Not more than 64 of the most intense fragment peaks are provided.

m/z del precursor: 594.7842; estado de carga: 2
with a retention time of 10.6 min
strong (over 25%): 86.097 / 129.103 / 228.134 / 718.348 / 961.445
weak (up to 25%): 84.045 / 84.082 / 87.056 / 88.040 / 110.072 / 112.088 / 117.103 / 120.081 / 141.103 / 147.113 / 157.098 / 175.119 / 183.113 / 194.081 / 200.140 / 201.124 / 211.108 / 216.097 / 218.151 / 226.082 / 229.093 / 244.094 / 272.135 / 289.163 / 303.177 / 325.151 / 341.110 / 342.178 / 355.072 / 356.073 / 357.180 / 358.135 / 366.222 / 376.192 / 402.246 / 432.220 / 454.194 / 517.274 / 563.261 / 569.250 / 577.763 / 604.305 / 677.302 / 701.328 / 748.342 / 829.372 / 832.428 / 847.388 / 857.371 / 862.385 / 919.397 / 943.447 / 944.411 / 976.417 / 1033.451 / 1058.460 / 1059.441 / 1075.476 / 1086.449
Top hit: LNNENSDLNR
Assignment confidence: secure
Calculated mass: 1187.5531 Da; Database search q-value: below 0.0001
What each peak is:
imm(E-H2O)	84.05
imm(L/I)	86.10
imm(N)	87.06
imm(D)	88.04
imm(R-NH3)	112.09
y1	175.12
a2	200.14
b2-NH3	211.11
int NE-CO	216.10
int NE-H2O	226.08
b2	228.13
int NN	229.09
int NE	244.09
y2-NH3	272.14
y2	289.16
b3-NH3	325.15
b3	342.18
int NNE	358.14
y3	402.25
b4-NH3	454.19
y4	517.27
y5	604.31
y6-NH3	701.33
y6	718.35
y7-H2O	829.37
y7	847.39
y8-NH3	944.41
y9-NH3	1058.46
y9	1075.48

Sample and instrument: The peptides come from proteins digested with trypsin. Ions fragmented via HCD.